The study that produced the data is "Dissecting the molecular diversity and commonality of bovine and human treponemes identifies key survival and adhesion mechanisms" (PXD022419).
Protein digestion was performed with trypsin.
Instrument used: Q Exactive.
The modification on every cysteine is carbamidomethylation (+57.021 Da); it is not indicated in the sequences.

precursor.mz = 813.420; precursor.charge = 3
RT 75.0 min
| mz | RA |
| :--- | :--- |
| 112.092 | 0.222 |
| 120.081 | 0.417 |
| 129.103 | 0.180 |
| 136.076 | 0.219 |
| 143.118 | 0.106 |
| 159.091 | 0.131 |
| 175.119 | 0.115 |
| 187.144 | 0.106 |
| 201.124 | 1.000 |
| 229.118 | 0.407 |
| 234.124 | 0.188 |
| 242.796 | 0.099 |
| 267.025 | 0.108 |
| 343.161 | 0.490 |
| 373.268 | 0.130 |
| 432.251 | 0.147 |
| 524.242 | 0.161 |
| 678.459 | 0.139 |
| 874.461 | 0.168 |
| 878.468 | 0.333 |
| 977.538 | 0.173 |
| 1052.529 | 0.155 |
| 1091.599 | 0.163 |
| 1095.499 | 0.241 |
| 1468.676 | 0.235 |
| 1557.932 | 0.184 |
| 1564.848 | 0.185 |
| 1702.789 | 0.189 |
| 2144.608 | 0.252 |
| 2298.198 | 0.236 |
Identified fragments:
y(1) 175.119
y(3) 432.251
y(7) 878.468
y(8) 977.538
b(2) 229.118
b(3) 343.161
a(2) 201.124
imm F 120.081
Candidate peptides:
1) DINFMGVILTNENVFLADKER - good, 90%
Modified residues: none
Chemical formula: C108H172N28O34S
Theoretical neutral mass: 2437.2311 Da
Backbone bonds with an ion: 6 of 20
From protein: Sarcosine reductase complex component B subunitalpha (TPE_0161, S5ZJE4)
Residues: 270-290
Order not shown by the fragments: D1-I2, F4-N13, F15-D18, K19-E20